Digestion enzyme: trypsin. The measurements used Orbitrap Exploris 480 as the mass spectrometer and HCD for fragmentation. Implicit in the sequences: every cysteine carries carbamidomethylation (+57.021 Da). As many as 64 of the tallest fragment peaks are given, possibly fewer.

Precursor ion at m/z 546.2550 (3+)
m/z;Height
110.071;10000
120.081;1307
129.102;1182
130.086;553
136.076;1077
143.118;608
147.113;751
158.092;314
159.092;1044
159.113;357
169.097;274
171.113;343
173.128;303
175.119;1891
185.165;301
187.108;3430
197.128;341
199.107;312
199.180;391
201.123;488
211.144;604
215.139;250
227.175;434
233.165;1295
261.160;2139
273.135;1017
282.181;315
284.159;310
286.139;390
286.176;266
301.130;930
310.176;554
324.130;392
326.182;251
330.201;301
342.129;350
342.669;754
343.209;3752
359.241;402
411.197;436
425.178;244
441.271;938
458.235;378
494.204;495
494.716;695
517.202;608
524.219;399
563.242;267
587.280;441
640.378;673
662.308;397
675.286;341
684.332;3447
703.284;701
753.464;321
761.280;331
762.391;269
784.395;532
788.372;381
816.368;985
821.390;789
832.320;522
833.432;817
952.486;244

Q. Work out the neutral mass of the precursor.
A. The value is 1635.743 Da, the product of (m/z − 1.00728) and 3.

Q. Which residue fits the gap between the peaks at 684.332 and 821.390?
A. The gap comes to 137.058. The residue that fits is histidine (H), residue mass 137.059.

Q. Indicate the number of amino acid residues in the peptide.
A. 13 amino acid residues.

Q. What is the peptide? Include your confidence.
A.
1. HYTDWLHPEDPAR (confidence 0.99)

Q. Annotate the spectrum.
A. immonium H (110.071) | immonium Y (136.076) | y1-NH3+ (158.092) | immonium W (159.092) | int. PA (169.097) | y1+ (175.119) | a2+ (273.135) | b2+ (301.130) | y3-NH3+ (326.182) | int. PED (342.129) | y6++ (342.669) | y3+ (343.209) | y7++ (411.197) | y4+ (458.235) | b4+ (517.202) | y5+ (587.280) | a5+ (675.286) | y6+ (684.332) | b5+ (703.284) | a6+ (788.372) | b6+ (816.368) | y7+ (821.390)

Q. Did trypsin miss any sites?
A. No missed sites.

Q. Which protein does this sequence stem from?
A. Acetylcholinesterase (ACHE, P23795), residues 411 to 423.

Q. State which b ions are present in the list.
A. b2, b4, b5 and b6.

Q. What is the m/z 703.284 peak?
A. What appears at m/z 703.284 is b5+, namely the first 5 residues (HYTDW), charge 1+.